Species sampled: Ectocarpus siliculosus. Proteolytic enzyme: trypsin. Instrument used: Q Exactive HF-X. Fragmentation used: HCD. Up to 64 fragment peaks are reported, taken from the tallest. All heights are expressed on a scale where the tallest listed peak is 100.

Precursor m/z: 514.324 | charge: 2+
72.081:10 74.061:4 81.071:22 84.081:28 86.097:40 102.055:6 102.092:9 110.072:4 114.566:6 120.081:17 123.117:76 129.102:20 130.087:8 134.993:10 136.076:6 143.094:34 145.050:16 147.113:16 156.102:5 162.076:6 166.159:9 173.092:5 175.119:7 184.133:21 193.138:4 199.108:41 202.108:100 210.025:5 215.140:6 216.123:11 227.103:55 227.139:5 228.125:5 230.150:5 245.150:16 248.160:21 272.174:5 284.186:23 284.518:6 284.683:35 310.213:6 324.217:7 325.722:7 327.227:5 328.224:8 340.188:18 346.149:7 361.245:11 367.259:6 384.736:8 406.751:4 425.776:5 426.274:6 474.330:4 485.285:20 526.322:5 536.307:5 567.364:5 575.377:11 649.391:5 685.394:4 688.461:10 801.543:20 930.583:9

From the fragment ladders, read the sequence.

Neutral precursor mass: 1026.633 Da, from m/z 514.324 at charge 2+.

y series, C-terminal residue first, counted from water plus a proton (19.018):
y1 147.113: +128.095 = K
y2 248.160: +101.047 = T
y3 361.245: +113.085 = L/I
y4 474.330: +113.085 = L/I
y5 575.377: +101.047 = T
y6 688.461: +113.084 = L/I
y7 801.543: +113.082 = L/I
y8 930.583: +129.040 = E
Gap between the last y ion and the whole peptide (MH+): 97.06 = P

Take a proton (1.007) as the start and read the b series from the N-terminus:
b2 227.103: +226.096 = possibly E + P
b3 340.188: +113.085 = L/I

For the matched peptide, PELLTILTK, the calculated mass is 1026.632 Da. The masses do not tell L from I, so that choice is not read from the ladders.

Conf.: almost certain
Peak identities: 147.113 y1 | 248.160 y2 | 361.245 y3 | 474.330 y4 | 575.377 y5 | 688.461 y6 | 801.543 y7 | 930.583 y8 | 227.103 b2 | 340.188 b3 | 129.102 y1-18 | 130.087 y1-17 | 230.150 y2-18 | 536.307 b5-18 | 649.391 b6-18 | 199.108 a2 | 310.213 int. LLT-18 | 328.224 int. LLT | 74.061 imm T | 84.081 imm K-17 | 86.097 imm L/I | 102.055 imm E